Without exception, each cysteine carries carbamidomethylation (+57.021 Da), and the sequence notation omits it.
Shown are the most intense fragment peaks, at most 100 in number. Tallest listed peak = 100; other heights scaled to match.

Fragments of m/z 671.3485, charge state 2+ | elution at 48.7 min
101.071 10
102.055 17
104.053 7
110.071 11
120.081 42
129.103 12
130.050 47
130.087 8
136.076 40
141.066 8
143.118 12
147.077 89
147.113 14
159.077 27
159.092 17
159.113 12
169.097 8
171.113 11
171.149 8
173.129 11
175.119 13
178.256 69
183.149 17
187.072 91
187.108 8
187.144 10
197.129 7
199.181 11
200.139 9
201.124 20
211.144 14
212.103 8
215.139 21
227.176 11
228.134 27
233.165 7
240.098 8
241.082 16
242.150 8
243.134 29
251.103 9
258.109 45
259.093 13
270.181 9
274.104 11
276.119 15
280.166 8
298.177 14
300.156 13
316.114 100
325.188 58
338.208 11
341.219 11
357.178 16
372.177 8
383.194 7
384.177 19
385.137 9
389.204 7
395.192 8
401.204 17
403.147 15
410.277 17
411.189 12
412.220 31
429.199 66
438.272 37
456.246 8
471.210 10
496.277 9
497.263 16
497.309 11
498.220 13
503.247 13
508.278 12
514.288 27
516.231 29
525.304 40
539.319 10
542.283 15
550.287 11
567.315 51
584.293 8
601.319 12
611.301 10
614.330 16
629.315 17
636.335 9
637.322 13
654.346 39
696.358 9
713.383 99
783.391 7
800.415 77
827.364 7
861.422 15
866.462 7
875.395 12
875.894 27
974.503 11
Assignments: 101.071 (imm. Q); 102.055 (imm. E); 130.050 (y1-NH3); 147.077 (y1); 159.077 (a2); 187.072 (b2); 258.109 (y2-H2O); 259.093 (y2-NH3); 276.119 (y2); 280.166 (LSP-H2O internal); 298.177 (LSP internal); 316.114 (b3); 325.188 (PLN internal); 341.219 (LNL internal); 357.178 (NLE internal); 372.177 (y3-NH3); 389.204 (y3); 401.204 (a4); 411.189 (b4-H2O); 412.220 (SPLN internal); 429.199 (b4); 438.272 (PLNL internal); 503.247 (y4); 514.288 (a5); 542.283 (b5); 567.315 (PLNLE internal); 601.319 (a6); 611.301 (b6-H2O); 629.315 (b6); 696.358 (y6-NH3); 713.383 (y6); 783.391 (y7-NH3); 800.415 (y7)
Potential peptides:
1. GEELLSPLNLEQ | 99%
Mods: none
Elemental formula: C58H96N14O22
Monoisotopic mass: 1340.6824 Da
Precursor mass error: +0.1 ppm
Matched intensity: 52%
Cleavages seen: 9 of 11
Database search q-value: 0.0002
Species: Homo sapiens
Neutral mass: 1340.682 Da
Specificity: one end was not made by the enzyme

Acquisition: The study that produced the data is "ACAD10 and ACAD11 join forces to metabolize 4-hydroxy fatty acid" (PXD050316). Source organism: Homo sapiens. The sample: material: cell lysate affinity pull-down; extract: anti-HA pull-down. Cleavage enzyme: trypsin. Instrument used: Orbitrap Fusion Lumos. Fragmentation used: HCD.